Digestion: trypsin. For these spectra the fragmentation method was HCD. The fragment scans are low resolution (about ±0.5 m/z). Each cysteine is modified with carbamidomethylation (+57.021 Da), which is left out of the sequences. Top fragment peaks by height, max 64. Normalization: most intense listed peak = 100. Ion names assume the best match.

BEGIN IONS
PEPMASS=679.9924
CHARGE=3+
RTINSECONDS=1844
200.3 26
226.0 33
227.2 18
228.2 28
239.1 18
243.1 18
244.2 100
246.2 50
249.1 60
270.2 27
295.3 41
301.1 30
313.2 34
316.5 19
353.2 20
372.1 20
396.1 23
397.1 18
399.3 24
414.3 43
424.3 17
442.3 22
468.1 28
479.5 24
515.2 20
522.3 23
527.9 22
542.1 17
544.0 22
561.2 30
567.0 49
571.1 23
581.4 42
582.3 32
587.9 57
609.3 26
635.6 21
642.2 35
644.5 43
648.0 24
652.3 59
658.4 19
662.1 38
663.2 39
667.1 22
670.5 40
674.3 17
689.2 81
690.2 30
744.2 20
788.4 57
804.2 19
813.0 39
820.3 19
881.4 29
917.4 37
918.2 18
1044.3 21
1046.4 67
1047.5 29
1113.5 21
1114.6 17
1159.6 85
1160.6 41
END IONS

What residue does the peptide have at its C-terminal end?
Lysine, written K.

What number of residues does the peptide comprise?
16 residues long.

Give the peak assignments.
244.2 y2
820.3 y6
479.5 y7++
1044.3 y8
648.0 y10++
813.0 y13++
881.4 y14++
414.3 b3
515.2 b4
744.2 b6
249.1 a2

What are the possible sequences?
LYHTNDLHSHFENWPK
ID confidence: very high

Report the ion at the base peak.
Peak m/z 244.2 -> y2: the last 2 residues (PK), charge 1+.

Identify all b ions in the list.
b3, b4 and b6.

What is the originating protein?
Uncharacterized metallophosphoesterase YunD (yunD, O32133), residues 7 to 22.